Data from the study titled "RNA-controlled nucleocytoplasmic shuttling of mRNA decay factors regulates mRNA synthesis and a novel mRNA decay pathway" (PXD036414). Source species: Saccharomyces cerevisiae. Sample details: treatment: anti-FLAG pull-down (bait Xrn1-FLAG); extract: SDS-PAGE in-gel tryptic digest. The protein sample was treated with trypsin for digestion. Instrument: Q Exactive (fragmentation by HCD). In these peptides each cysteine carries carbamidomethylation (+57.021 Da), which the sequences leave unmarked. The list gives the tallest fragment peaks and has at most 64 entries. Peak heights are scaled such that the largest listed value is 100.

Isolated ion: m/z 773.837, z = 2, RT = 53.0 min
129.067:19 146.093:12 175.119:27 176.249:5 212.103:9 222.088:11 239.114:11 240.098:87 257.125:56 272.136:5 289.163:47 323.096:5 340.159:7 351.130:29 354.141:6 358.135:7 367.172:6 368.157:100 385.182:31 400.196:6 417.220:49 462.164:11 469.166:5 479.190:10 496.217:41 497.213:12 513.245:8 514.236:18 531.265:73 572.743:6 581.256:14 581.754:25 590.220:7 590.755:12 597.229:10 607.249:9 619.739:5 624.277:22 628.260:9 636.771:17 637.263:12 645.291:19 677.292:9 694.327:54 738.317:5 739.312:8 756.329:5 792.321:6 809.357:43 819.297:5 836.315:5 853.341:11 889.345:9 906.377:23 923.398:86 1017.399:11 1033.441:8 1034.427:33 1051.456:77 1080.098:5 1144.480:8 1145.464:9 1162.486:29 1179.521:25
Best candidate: (pyro)-QQQQQNDYNQNR (0.99)
Modified residues: cyclisation to pyroglutamate on the N-terminus; Monoisotopic mass: 1545.6556 Da; Intensity explained: 82%; Bonds covered: 10 of 11; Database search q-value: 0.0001; Source protein: Enhancer of mRNA-decapping protein 3 (EDC3, P39998); Taxon: Saccharomyces cerevisiae; Order not fixed by the main ion series: Q1-Q2
Identified fragments:
129.067:19 [?] 146.093:12 [?] 175.119:27 [y_1] 176.249:5 [?] 212.103:9 [a_2] 222.088:11 [b_2-H2O] 239.114:11 [?] 240.098:87 [b_2] 257.125:56 [internal-QQ] 272.136:5 [y_2-NH3] 289.163:47 [y_2] 323.096:5 [?] 340.159:7 [a_3] 351.130:29 [b_3-NH3] 354.141:6 [?] 358.135:7 [internal-QND] 367.172:6 [?] 368.157:100 [b_3] 385.182:31 [internal-QQQ] 400.196:6 [y_3-NH3] 417.220:49 [y_3] 462.164:11 [?] 469.166:5 [?] 479.190:10 [b_4-NH3] 496.217:41 [b_4] 497.213:12 [?] 513.245:8 [internal-QQQQ] 514.236:18 [y_4-NH3] 531.265:73 [y_4] 572.743:6 [?] 581.256:14 [y_9-H2O++] 581.754:25 [y_9-NH3++] 590.220:7 [?] 590.755:12 [?] 597.229:10 [?] 607.249:9 [b_5-NH3] 619.739:5 [?] 624.277:22 [b_5] 628.260:9 [?] 636.771:17 [?] 637.263:12 [?] 645.291:19 [y_10-H2O++] 677.292:9 [?] 694.327:54 [y_5] 738.317:5 [b_6] 739.312:8 [?] 756.329:5 [?] 792.321:6 [y_6-NH3] 809.357:43 [y_6] 819.297:5 [?] 836.315:5 [b_7-NH3] 853.341:11 [b_7] 889.345:9 [?] 906.377:23 [y_7-NH3] 923.398:86 [y_7] 1017.399:11 [?] 1033.441:8 [y_8-H2O] 1034.427:33 [y_8-NH3] 1051.456:77 [y_8] 1080.098:5 [?] 1144.480:8 [?] 1145.464:9 [?] 1162.486:29 [y_9-NH3] 1179.521:25 [y_9]